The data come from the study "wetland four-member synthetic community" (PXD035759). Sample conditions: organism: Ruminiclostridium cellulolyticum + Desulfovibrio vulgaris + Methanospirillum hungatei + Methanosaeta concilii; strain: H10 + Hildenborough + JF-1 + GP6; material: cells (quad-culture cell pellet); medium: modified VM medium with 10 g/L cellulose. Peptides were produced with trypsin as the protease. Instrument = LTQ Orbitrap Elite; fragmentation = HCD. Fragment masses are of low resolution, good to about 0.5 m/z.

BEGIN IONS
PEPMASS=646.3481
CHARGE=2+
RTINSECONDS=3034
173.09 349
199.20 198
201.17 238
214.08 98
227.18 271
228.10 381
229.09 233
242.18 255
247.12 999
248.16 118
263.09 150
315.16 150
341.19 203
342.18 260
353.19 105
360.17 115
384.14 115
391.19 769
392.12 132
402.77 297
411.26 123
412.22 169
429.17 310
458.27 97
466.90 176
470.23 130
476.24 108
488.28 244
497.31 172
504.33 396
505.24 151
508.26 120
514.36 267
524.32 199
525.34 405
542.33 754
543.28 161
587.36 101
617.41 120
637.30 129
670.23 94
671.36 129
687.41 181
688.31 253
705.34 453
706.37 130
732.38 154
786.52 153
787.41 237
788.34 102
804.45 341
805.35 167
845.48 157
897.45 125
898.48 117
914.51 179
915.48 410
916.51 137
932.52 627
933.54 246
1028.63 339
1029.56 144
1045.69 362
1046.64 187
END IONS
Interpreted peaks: 247.12 y2, 360.17 y3, 488.28 y4, 587.36 y5, 201.17 b2, 315.16 b3, 429.17 b4, 542.33 b5, 705.34 b6, 804.45 b7, 932.52 b8, 1045.69 b9, 342.18 y3-H2O, 732.38 y6-H2O, 845.48 y7-H2O, 411.26 b4-H2O, 412.22 b4-NH3, 524.32 b5-H2O, 525.34 b5-NH3, 687.41 b6-H2O, 688.31 b6-NH3, 786.52 b7-H2O, 787.41 b7-NH3, 914.51 b8-H2O, 915.48 b8-NH3, 173.09 a2, 514.36 a5, 637.30 prec-H2O²⁺, 543.28 b5+i, 706.37 b6+i, 788.34 b7-NH3+i, 805.35 b7+i, 916.51 b8-NH3+i, 933.54 b8+i, 1046.64 b9+i
Interpretation: SLNNIYVQIID (confident, 99%)
Theoretical neutral mass: 1290.6820 Da; Precursor error: -0.2 ppm; Share of listed intensity explained: 62%; Bonds covered: 8 of 10; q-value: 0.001; Species: Ruminiclostridium cellulolyticum; Neutral mass: 1290.682 Da